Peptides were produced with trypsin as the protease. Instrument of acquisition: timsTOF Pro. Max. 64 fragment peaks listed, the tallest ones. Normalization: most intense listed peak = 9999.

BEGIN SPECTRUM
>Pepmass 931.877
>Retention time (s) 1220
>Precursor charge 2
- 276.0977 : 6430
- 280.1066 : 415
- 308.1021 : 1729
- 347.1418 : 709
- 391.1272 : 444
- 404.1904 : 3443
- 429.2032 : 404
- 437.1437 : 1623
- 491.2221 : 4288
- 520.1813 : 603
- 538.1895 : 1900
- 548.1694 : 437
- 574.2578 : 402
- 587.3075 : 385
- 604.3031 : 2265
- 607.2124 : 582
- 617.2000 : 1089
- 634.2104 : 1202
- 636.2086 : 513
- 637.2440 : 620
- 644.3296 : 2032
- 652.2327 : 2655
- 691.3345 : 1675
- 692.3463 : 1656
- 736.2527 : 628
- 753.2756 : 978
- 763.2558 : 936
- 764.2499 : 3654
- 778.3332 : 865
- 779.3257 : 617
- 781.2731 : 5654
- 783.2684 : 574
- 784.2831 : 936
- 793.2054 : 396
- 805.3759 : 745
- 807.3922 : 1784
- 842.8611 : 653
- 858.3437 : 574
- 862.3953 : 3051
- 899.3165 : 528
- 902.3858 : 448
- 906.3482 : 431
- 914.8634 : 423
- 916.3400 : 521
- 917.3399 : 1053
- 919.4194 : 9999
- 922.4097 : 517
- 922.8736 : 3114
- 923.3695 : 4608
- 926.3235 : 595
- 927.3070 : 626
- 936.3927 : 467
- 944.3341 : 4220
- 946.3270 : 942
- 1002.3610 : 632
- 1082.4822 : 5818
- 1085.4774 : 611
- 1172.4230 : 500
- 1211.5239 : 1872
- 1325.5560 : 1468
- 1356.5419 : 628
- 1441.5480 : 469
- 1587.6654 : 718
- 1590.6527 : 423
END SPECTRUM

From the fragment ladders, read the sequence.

The precursor is at m/z 931.877, its charge is 2+, and its neutral mass is 1861.739 Da.

y ladder as read from the C-terminus, with water plus a proton (19.018) as the base:
y2 276.0977: +257.0799 = a gap that fits C(+57.02) + P (order open)
y3 404.1904: +128.0927 = K
y4 491.2221: +87.0317 = S
y5 604.3031: +113.0810 = L/I
y6 691.3345: +87.0314 = S
y7 805.3759: +114.0414 = N
y8 862.3953: +57.0194 = G
y9 919.4194: +57.0241 = G
y10 1082.4822: +163.0628 = Y
y11 1211.5239: +129.0417 = E
y12 1325.5560: +114.0321 = N
Gap between the last y ion and the whole peptide (MH+): 537.19 = unidentified residues

The b-ion series, read from the N-terminus, with a start of 1.007 (one proton):
b2 308.1021: +307.0948 = a gap that fits C(+57.02) + F (order open)
b3 437.1437: +129.0416 = E
b4 538.1895: +101.0458 = T
b5 652.2327: +114.0432 = N
b6 781.2731: +129.0404 = E
b7 944.3341: +163.0610 = Y
b ion 1172.4230: +228.0889 = a gap that fits M + P, or N + N (order open)
b ion 1587.6654: +415.2424 = unidentified residues
End of the b ladder to MH+ - H2O: 257.07 = a gap that fits C(+57.02) + P (order open)

The steps fix (307.0948 Da)ETNEYGGNSLSK(257.0799 Da), where a mass stands for residues that they leave open. Leu and Ile weigh the same, so both are written L.

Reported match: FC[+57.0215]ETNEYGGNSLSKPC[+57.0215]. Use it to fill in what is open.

- FC[+57.0215]: calculated 307.099, observed 307.0948
- PC[+57.0215]: calculated 257.083, observed 257.0799
Peptide mass: 1861.761 Da (calculated).

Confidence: high
Matched peaks: 276.0977 y(2), 404.1904 y(3), 491.2221 y(4), 604.3031 y(5), 691.3345 y(6), 805.3759 y(7), 862.3953 y(8), 919.4194 y(9), 1082.4822 y(10), 1211.5239 y(11), 1325.5560 y(12), 778.3332 y(14)^2, 858.3437 y(15)^2, 308.1021 b(2), 437.1437 b(3), 538.1895 b(4), 652.2327 b(5), 781.2731 b(6), 944.3341 b(7), 1172.4230 b(10), 1587.6654 b(14), 842.8611 b(15)^2, 902.3858 y(9)-NH3, 520.1813 b(4)-H2O, 763.2558 b(6)-H2O, 764.2499 b(6)-NH3, 926.3235 b(7)-H2O, 927.3070 b(7)-NH3, 1441.5480 b(13)-H2O, 280.1066 a(2), 753.2756 a(6), 916.3400 a(7), 922.8736 parent-H2O^2, 923.3695 parent-NH3^2